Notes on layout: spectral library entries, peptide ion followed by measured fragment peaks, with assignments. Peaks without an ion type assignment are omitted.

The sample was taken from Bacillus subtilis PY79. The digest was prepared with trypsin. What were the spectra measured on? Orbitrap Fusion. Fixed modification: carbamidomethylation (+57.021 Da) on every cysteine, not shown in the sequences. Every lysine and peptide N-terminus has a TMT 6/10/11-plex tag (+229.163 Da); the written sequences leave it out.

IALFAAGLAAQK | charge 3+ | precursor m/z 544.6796
120.081[8] immonium F
200.104[2] internal AQ
230.171[17] intact tag
242.151[2] internal AGL
315.261[3] a1
343.256[8] b1
376.277[35] y1
414.293[11] b2
487.310[17] y2-NH3
504.337[32] y2
527.378[30] b3
558.348[3] y3-NH3
575.374[42] y3
646.411[30] y4
674.447[57] b4
745.484[73] b5
759.497[3] y5
816.521[36] b6
873.543[100] b7
986.628[4] b8
ID confidence: near certain

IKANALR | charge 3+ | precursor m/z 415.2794
158.093[9] y1-NH3
175.119[38] y1
230.171[36] intact tag
271.177[5] y2-NH3
315.260[11] a1
343.255[6] b1
456.258[6] y4-NH3
544.320[5] y5
672.519[5] a2
700.514[12] b2
743.557[7] a3
771.551[21] b3
857.599[31] a4
885.588[100] b4
901.580[13] y6
928.637[39] a5
956.633[25] b5
1243.828[43] prec
ID confidence: near certain

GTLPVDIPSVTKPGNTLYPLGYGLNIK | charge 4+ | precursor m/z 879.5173
136.076[12] immonium Y
230.171[68] intact tag
268.167[8] internal PLG
312.157[9] internal PVD
376.277[42] y1
388.241[14] b2
489.362[18] y2
501.326[39] b3
603.406[27] y3
697.445[9] b5
742.470[13] internal PSVTK
773.510[22] y5
812.476[100] b6
925.560[24] b7
936.576[12] y6
993.596[13] y7
1203.736[20] y9
1667.028[12] b12
1668.031[19] b12 13C
1935.139[10] b15
2036.189[14] b16
ID confidence: near certain